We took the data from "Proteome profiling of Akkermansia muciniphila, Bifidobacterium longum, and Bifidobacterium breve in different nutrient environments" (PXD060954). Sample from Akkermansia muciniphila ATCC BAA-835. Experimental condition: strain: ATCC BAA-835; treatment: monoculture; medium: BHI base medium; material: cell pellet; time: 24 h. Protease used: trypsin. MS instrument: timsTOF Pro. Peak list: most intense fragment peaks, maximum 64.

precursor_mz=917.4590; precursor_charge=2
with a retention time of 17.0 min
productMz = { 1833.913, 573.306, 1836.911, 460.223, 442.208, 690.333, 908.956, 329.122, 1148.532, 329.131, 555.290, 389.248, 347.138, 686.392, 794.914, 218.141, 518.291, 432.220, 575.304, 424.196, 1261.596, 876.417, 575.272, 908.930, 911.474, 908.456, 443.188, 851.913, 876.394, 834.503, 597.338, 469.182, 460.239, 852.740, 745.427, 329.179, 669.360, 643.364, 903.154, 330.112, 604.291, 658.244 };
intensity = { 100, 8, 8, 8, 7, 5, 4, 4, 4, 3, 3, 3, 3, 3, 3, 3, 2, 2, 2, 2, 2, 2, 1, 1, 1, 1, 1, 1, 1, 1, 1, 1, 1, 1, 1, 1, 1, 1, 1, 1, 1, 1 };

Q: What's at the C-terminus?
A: Lysine, K.

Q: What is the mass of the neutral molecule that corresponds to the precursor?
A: 1832.903 Da, where the mass equals 2 times (m/z − 1.00728).

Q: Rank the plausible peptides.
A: MNTIIIGSQWGDEGKGK
Confidence: very strong, 99%

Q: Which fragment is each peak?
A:
- 389.25: y4
- 518.29: y5 +E
- 690.33: y7 +GD
- 876.42: y8 +W
- 1148.53: y11 +GSQ
- 1261.60: y12 +I
- 794.91: y15²⁺ +TII
- 347.14: b3 +MNT
- 460.22: b4 +I
- 573.31: b5 +I
- 686.39: b6 +I
- 329.13: b3-H2O
- 330.11: b3-NH3
- 442.21: b4-H2O
- 443.19: b4-NH3
- 555.29: b5-H2O
- 669.36: b6-NH3
- 908.46: parent-H2O²⁺
- 908.96: parent-NH3²⁺
- 1833.91: parent
- 329.18: NTI internal

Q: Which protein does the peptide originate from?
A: Adenylosuccinate synthetase (purA, B2UPQ6), residues 1 to 17.

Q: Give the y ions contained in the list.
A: y4, y5, y7, y8, y11, y12 and y15.

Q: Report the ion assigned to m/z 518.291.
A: Assignment for m/z 518.291: y5, i.e. the last 5 residues (EGKGK), charge 1+.

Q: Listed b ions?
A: b3, b4, b5 and b6.